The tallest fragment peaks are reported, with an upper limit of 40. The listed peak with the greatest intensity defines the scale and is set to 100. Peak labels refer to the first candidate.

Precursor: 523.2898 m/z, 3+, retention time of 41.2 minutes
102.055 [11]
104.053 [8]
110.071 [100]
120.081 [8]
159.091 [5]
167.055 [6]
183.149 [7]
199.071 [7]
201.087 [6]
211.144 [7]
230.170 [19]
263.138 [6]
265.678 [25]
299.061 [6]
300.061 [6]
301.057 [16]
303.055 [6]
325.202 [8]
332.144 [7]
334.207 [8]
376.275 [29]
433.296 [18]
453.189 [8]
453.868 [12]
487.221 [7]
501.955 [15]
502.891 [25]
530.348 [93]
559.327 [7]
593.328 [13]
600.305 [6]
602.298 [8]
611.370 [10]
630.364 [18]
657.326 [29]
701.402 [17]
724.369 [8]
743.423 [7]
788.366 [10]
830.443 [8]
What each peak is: 332.144 y3 +PSE | 611.370 b5 | 102.055 Imm-E | 230.170 cleaved tag
Assignment: [+229.1629]-AAPAALGVNIEPSE
Confidence: 60%

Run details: Sample origin: Oceanidesulfovibrio marinus. Cleaved with trypsin. MS2 spectra: HCD, acquired on Q Exactive Plus.